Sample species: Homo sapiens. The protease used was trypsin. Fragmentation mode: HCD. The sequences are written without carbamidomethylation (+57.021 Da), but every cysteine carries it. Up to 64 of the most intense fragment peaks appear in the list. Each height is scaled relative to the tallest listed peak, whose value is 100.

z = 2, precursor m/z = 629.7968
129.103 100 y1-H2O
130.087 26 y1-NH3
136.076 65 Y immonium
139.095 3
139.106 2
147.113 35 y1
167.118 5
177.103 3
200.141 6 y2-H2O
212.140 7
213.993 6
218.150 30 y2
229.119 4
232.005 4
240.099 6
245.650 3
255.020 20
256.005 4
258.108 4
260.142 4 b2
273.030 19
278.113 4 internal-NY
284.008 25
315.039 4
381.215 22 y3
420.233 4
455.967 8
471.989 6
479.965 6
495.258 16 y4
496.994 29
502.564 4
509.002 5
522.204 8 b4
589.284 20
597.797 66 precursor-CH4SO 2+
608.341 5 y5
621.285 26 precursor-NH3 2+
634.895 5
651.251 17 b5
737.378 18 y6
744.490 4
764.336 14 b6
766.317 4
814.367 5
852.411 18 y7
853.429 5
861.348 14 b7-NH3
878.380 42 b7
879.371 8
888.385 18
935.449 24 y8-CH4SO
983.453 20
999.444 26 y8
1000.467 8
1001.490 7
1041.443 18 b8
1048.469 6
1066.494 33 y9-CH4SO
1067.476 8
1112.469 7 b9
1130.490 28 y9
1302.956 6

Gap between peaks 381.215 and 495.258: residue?
Measured gap 114.043 versus residue mass 114.043: a match to asparagine (N).

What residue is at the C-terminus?
K = lysine.

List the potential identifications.
  KMM(ox)DEINYAK - 0.90
  KM(ox)MDEINYAK - 0.10

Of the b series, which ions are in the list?
b2, b4, b5, b6, b7, b8 and b9.

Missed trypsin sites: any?
1 (after K1).